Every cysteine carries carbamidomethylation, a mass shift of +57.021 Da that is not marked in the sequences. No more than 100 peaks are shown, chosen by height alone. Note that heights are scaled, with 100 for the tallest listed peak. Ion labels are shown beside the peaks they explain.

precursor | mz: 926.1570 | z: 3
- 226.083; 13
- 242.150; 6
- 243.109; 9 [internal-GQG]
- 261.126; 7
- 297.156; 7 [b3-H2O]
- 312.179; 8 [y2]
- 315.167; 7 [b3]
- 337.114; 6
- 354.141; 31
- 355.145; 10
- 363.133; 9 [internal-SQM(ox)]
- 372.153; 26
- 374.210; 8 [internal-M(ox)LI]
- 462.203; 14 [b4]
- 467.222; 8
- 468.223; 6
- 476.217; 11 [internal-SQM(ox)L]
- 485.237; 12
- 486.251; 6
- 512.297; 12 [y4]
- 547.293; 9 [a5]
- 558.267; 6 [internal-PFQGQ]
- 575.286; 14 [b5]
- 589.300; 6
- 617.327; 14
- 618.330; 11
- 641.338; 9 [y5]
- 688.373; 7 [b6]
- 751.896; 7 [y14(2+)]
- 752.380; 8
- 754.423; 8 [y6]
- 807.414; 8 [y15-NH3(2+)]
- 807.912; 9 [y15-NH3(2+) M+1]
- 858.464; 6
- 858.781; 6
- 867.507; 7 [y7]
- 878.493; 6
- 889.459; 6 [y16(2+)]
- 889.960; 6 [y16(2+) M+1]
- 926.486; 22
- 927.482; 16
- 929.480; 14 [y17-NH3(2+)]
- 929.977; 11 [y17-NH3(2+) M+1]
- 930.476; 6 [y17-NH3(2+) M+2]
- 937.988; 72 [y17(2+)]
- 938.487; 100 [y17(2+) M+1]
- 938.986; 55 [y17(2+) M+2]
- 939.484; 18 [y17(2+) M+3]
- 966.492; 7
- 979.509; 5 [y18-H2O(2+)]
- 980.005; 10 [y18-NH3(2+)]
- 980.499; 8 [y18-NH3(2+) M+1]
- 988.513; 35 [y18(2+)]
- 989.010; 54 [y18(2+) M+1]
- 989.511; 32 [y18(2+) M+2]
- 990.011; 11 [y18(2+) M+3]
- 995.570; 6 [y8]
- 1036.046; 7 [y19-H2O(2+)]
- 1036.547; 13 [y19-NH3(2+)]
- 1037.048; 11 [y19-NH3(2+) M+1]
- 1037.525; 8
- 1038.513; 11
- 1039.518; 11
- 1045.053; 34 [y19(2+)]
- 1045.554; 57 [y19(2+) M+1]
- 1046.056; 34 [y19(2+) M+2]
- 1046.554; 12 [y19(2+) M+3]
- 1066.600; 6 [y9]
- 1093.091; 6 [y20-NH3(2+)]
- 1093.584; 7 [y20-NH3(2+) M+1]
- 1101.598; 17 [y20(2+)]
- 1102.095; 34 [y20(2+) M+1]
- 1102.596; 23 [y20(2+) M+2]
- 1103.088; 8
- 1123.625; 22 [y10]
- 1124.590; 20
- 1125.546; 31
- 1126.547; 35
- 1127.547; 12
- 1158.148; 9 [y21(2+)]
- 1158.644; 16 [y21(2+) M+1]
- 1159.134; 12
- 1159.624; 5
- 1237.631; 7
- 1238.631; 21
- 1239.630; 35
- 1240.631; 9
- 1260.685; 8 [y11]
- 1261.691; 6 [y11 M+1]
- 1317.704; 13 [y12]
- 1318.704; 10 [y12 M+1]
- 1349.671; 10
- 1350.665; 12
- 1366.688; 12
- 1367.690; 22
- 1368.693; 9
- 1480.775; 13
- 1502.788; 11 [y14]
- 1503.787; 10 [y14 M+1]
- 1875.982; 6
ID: VSQM(ox)LILTPFQGQGHGAQLLETVHR
Conf.: high, 99%
Mods: oxidation on M4
Theoretical neutral mass: 2775.4490 Da
Precursor mass error: +0.1 ppm
Protein's organism: Homo sapiens
Probably mixed in: ENQLQLSCFINQEVK (2+, m/z 925.46): b3 372.153, b4 485.237, y5 617.327, y10 1237.631

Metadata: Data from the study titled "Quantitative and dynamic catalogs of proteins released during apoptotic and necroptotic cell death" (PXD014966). The analysed material came from Homo sapiens. Recorded for this sample: time: 7 h; method: label-free. The peptides come from proteins digested with trypsin. Fragmentation: HCD.